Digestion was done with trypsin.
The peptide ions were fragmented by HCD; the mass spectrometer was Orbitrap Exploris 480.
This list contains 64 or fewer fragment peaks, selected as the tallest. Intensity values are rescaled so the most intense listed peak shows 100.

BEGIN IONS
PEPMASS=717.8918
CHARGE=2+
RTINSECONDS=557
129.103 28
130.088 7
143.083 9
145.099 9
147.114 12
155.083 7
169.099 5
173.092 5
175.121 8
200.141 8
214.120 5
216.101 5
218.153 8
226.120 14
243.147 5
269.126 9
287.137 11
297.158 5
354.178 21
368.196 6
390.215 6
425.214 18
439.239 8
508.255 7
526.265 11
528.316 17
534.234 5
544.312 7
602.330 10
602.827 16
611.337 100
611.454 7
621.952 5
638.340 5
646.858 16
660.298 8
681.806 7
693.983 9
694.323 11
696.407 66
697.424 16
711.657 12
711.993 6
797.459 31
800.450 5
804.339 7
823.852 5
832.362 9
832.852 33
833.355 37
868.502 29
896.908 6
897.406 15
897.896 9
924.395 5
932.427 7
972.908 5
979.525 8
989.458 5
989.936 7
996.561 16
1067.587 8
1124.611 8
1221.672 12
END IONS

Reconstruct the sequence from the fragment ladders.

For the precursor at m/z 717.8918 in charge state 2+, the neutral mass is 1433.769 Da.

Beginning at water plus a proton (19.018), read the y ions from the C-terminus:
y1 147.114: +128.096 = K
y2 218.153: +71.039 = A
y(n) 528.316: +310.163 = a gap of unknown composition
y(n) 696.407: +168.091 = possibly A + P (order not shown)
y(n) 797.459: +101.052 = T
y(n) 868.502: +71.043 = A
y(n) 996.561: +128.059 = Q
y(n) 1067.587: +71.026 = A
y(n) 1124.611: +57.024 = G
y(n) 1221.672: +97.061 = P
Step from the final y ion to the whole peptide (MH+): 213.10 = possibly G + R, or N + V (order not shown)

b series from the N-terminal end, starting value H+ (1.007):
b2 143.083: +142.076 = maybe A + A
b3 214.120: +71.037 = A
b5 368.196: +154.076 = possibly G + P (order not shown)
b6 439.239: +71.043 = A

What the steps support is [142.076 Da]APGAQAT[168.091 Da][310.163 Da]AK; they leave the rest open.

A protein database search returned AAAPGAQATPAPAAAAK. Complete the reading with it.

- AA: calculated 142.074, observed 142.076
- PA: calculated 168.090, observed 168.091
- PAAA: calculated 310.164, observed 310.163
Its calculated mass is 1433.763 Da, and the precursor gives 1433.769.

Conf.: 99%
Assigned peaks: {"611.34": "y14++", "696.41": "y8", "797.46": "y9", "868.50": "y10", "129.10": "y1-H2O", "354.18": "int. PGAQ", "425.21": "int. PGAQA", "528.32": "y6", "996.56": "y11", "602.83": "y14-NH3++", "646.86": "y15++", "226.12": "int. APG", "1221.67": "y14", "147.11": "y1", "526.27": "int. PGAQAT", "602.33": "y14-H2O++", "145.10": "int. AT-CO", "143.08": "b2", "218.15": "y2", "1124.61": "y13", "439.24": "b6", "979.53": "y11-NH3", "200.14": "y2-H2O", "1067.59": "y12", "130.09": "y1-NH3", "155.08": "int. PG", "368.20": "b5", "214.12": "b3", "638.34": "y15-NH3++", "169.10": "int. AP", "173.09": "int. AT", "297.16": "int. AAPG"}